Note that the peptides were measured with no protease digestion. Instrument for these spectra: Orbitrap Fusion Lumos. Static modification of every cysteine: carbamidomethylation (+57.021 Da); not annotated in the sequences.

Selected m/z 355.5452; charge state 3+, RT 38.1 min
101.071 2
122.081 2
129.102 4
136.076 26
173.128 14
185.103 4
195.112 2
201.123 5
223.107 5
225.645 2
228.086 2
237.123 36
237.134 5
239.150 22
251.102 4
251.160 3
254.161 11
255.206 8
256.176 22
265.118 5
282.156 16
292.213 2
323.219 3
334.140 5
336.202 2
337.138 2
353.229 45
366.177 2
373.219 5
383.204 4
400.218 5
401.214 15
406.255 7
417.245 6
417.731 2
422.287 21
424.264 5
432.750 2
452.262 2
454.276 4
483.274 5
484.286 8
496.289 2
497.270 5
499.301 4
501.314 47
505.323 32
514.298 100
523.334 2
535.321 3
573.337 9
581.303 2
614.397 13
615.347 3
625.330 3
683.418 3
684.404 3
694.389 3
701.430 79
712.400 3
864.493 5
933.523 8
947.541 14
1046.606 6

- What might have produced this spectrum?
  VRPPTPREL, 0.99

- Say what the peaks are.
  225.645 b4^2+ | 239.150 b2-NH3 | 256.176 b2 | 336.202 b3-NH3 | 353.229 b3 | 383.204 int. PRE | 400.218 y3-NH3 | 417.245 y3 | 452.262 int. RPPT | 483.274 y8^2+ | 496.289 y4-H2O | 497.270 y4-NH3 | 514.298 y4 | 581.303 int. PTPRE | 615.347 y5 | 694.389 y6-H2O | 712.400 y6 | 933.523 b8 | 947.541 y8-H2O
Likely also present: VTYSLPRTK, charge 3, m/z 355.54; its peaks: 201.123 b2 | 501.314 y4 | 614.397 y5 | 701.430 y6 | 864.493 y7